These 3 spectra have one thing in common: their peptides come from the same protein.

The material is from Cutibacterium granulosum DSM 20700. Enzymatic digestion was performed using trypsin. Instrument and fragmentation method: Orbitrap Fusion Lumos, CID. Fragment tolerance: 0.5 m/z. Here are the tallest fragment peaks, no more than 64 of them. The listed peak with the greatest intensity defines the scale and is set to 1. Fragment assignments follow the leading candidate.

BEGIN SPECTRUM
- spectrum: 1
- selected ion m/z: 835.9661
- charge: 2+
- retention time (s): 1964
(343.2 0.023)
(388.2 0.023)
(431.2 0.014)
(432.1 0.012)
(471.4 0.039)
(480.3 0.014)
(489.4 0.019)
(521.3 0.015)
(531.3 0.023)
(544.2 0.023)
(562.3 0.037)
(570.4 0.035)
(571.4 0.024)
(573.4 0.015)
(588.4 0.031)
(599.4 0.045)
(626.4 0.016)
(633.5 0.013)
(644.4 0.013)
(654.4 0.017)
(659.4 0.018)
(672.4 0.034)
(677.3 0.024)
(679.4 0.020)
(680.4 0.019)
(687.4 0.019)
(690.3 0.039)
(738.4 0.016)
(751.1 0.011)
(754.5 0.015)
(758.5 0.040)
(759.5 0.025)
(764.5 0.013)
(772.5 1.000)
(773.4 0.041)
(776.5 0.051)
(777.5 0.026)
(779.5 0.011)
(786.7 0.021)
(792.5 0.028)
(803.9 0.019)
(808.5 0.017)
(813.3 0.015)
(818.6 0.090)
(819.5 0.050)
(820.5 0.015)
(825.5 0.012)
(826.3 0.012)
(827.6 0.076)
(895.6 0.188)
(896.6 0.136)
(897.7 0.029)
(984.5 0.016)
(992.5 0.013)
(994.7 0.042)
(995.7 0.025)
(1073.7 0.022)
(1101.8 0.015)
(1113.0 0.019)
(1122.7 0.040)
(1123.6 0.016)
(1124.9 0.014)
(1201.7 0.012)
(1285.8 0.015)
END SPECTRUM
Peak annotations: y3 at 343.2; y4 at 471.4; b6-H2O at 531.3; y5 at 570.4; b7 at 677.3; b8 at 776.5; b8 iso1 at 777.5; y15++ at 786.7; y8 at 895.6; y8 iso1 at 896.6; y9 at 994.7; y9 iso1 at 995.7; y10 at 1122.7; y10 iso1 at 1123.6
Best candidate: VGGATYQVPVEVKPAR, 99%

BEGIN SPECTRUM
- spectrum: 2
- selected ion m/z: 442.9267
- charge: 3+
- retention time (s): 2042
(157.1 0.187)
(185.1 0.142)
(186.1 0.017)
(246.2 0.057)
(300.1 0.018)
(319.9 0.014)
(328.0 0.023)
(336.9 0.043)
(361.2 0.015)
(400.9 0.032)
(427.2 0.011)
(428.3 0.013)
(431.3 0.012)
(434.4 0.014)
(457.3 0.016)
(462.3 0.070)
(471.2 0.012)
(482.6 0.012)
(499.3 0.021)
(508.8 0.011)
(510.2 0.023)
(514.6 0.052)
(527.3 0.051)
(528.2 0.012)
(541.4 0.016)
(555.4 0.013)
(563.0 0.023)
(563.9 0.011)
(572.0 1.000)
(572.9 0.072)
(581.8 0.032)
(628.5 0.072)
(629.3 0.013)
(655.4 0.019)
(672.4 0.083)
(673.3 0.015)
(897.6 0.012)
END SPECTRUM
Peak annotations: a2 at 157.1; b2 at 185.1; y2 at 246.2; y6++ at 336.9; y7++ at 400.9; a5 at 499.3; b5-NH3 at 510.2; y9++ at 514.6; b5 at 527.3; b5 iso1 at 528.2; y10-H2O++ at 563.0; y10++ at 572.0; b11-H2O++ at 581.8; y11++ at 628.5; b6 at 655.4; y6 at 672.4; y6 iso1 at 673.3
Best candidate: ALDNIKPSLEVK, 99%

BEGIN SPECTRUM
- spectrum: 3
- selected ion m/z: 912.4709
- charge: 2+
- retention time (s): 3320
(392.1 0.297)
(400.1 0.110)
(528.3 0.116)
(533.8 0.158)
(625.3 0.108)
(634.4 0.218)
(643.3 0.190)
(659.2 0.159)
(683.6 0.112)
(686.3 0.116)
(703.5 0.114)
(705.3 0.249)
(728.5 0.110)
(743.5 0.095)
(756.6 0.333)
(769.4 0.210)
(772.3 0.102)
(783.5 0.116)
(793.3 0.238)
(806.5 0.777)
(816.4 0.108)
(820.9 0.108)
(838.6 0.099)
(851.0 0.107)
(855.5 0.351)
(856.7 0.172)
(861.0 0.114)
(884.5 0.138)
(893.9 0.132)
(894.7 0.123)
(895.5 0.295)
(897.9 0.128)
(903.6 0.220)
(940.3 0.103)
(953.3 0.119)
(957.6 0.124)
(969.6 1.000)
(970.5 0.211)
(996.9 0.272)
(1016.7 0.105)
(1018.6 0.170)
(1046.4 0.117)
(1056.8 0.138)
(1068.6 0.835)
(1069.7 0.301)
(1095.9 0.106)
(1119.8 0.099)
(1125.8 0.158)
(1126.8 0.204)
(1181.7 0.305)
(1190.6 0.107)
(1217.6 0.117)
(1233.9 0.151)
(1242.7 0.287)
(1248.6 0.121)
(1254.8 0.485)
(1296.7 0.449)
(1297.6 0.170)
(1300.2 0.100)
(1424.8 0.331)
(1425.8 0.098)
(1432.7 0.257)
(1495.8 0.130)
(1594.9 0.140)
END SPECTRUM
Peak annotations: y3 at 392.1; b4 at 400.1; b5 at 528.3; b6-H2O at 625.3; y5 at 634.4; b6 at 643.3; y6 at 705.3; a7 at 728.5; b7 at 756.6; y7 at 806.5; b8-NH3 at 838.6; b8 at 855.5; b8 iso1 at 856.7; precursor-H2O++ at 903.6; y8 at 969.6; y8 iso1 at 970.5; b9 at 1018.6; y9 at 1068.6; y9 iso1 at 1069.7; b10 at 1119.8; y10 at 1181.7; b11 at 1190.6; y11 at 1296.7; y11 iso1 at 1297.6; y12 at 1424.8; y12 iso1 at 1425.8; b13 at 1432.7; y13 at 1495.8; y14 at 1594.9
Best candidate: KTVAQDIVYTALEGC(cam)R, 99%

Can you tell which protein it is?
Small ribosomal subunit protein uS7 (rpsG, U1F6Y1).

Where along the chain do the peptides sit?
KTVAQDIVYTALEGCR (36-51), ALDNIKPSLEVK (65-76), VGGATYQVPVEVKPAR (80-95).

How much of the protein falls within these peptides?
44 of 156 residues, which is 28%.